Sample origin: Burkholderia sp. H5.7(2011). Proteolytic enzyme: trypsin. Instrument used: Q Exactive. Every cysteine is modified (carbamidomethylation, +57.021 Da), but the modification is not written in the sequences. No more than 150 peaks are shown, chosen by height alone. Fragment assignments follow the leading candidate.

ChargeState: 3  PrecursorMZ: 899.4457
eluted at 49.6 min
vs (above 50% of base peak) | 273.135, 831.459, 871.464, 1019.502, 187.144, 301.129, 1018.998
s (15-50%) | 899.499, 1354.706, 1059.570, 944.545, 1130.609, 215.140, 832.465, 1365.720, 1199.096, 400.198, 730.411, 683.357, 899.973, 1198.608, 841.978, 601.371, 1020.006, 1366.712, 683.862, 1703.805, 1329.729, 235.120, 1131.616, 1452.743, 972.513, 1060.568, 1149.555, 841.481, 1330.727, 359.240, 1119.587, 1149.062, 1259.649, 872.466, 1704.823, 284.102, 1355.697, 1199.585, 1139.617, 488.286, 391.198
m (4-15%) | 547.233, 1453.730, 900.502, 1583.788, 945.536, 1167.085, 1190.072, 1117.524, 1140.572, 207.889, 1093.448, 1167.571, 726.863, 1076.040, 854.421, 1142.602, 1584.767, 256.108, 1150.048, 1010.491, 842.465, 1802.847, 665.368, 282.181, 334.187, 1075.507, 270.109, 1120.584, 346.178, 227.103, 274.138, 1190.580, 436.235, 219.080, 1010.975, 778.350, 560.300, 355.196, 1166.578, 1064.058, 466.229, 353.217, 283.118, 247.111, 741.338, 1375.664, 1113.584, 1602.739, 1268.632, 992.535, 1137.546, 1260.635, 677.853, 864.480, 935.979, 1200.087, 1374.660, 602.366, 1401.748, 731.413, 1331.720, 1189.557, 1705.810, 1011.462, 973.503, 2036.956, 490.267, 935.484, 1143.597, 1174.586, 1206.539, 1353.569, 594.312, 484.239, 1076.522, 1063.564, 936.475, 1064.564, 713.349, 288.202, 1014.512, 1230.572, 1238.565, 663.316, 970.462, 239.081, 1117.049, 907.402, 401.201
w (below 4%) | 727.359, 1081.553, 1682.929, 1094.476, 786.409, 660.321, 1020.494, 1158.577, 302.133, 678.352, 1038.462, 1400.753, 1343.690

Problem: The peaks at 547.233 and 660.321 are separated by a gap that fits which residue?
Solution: The distance between the peaks is 113.088, which fits the residue mass of leucine or isoleucine (L/I), 113.084.

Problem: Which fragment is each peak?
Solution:
m/z 288.20: y2 +LR
m/z 359.24: y3 +A
m/z 488.29: y4 +E
m/z 601.37: y5 +L
m/z 730.41: y6 +E
m/z 831.46: y7 +T
m/z 944.55: y8 +I
m/z 1059.57: y9 +D
m/z 1130.61: y10 +A
m/z 1259.65: y11 +E
m/z 1374.66: y12 +D
m/z 1602.74: y14 +NN
m/z 1703.81: y15 +T
m/z 970.46: y17++ +HV
m/z 2036.96: y18 +P
m/z 1019.00: y18++
m/z 1149.06: y20++ +M[+15.9949]I
m/z 1198.61: y21++ +V
m/z 301.13: b2 +NW
m/z 400.20: b3 +V
m/z 547.23: b4 +M[+15.9949]
m/z 660.32: b5 +I
m/z 1113.58: y10-NH3
m/z 1584.77: y14-H2O
m/z 1010.49: y18-NH3++
m/z 1190.07: y21-NH3++
m/z 283.12: b2-H2O
m/z 284.10: b2-NH3
m/z 273.14: a2
m/z 235.12: PH internal
m/z 247.11: VM[+15.9949] internal
m/z 334.19: PHV internal
m/z 401.20: ADIT internal
m/z 274.14: a2 13C
m/z 302.13: b2 13C
m/z 731.41: y6 13C
m/z 832.47: y7 13C
m/z 1019.50: y18++ 13C
m/z 1020.01: y18++ 13C2
m/z 1060.57: y9 13C
m/z 1131.62: y10 13C
m/z 1149.56: y20++ 13C
m/z 1150.05: y20++ 13C2
m/z 1190.58: y21-NH3++ 13C
m/z 1375.66: y12 13C
m/z 1704.82: y15 13C

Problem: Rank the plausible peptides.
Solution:
#1 NWVM[+15.9949]IPHVTNNDEADITELEALR (prob. 99%)
Probable co-eluting peptide: TIMTPDFQEQFSLLK, 2+, precursor 899.46. Ions: b2 215.14, b3 346.18, y7 864.48, y8 992.54, y9 1139.62, y12 1452.74, y13 1583.79